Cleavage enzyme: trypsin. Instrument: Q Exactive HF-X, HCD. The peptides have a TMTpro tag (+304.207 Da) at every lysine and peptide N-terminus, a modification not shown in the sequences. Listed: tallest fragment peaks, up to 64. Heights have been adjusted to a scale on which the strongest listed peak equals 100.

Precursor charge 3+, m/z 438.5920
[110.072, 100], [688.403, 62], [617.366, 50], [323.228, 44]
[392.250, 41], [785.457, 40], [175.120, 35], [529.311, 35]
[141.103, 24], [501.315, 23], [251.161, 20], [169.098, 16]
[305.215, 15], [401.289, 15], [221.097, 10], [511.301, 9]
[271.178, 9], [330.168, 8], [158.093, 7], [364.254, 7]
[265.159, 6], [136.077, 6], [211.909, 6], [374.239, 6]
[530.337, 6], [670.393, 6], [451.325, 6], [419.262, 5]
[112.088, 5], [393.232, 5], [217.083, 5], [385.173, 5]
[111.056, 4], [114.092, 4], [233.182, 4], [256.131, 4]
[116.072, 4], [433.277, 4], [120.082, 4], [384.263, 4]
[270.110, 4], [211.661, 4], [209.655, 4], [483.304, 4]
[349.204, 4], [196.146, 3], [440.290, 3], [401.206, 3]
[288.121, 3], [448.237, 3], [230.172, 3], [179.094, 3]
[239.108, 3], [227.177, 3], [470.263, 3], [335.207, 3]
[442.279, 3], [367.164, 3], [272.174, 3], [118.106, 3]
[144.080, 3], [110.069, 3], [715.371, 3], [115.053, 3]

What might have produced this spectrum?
{"SHPASELLR": 0.99}

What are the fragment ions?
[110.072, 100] Imm-H, [688.403, 62] y6, [617.366, 50] y5, [323.228, 44] unassigned
[392.250, 41] b1, [785.457, 40] y7, [175.120, 35] y1, [529.311, 35] b2
[141.103, 24] internal PA-CO, [501.315, 23] a2, [251.161, 20] unassigned, [169.098, 16] internal PA
[305.215, 15] whole tag, [401.289, 15] y3, [221.097, 10] unassigned, [511.301, 9] b2-H2O
[271.178, 9] y2-NH3, [330.168, 8] internal SEL, [158.093, 7] y1-NH3, [364.254, 7] a1
[265.159, 6] b2 2+, [136.077, 6] unassigned, [211.909, 6] unassigned, [374.239, 6] unassigned
[530.337, 6] y4, [670.393, 6] y6-H2O, [451.325, 6] unassigned, [419.262, 5] unassigned
[112.088, 5] Imm-R-NH3, [393.232, 5] y7 2+, [217.083, 5] internal SE, [385.173, 5] internal PASE
[111.056, 4] unassigned, [114.092, 4] unassigned, [233.182, 4] unassigned, [256.131, 4] internal PAS
[116.072, 4] unassigned, [433.277, 4] unassigned, [120.082, 4] unassigned, [384.263, 4] y3-NH3
[270.110, 4] internal ASE-H2O, [211.661, 4] unassigned, [209.655, 4] unassigned, [483.304, 4] unassigned
[349.204, 4] b4 2+, [196.146, 3] unassigned, [440.290, 3] unassigned, [401.206, 3] internal ASEL
[288.121, 3] internal ASE, [448.237, 3] b6-H2O 2+, [230.172, 3] unassigned, [179.094, 3] unassigned
[239.108, 3] unassigned, [227.177, 3] internal LL, [470.263, 3] unassigned, [335.207, 3] unassigned
[442.279, 3] unassigned, [367.164, 3] unassigned, [272.174, 3] unassigned, [118.106, 3] unassigned
[144.080, 3] unassigned, [110.069, 3] unassigned, [715.371, 3] unassigned, [115.053, 3] unassigned

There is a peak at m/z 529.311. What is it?
The signal at m/z 529.311 is annotated b2: the first 2 residues (SH), charge 1+.

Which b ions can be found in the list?
b1, b2 and b4.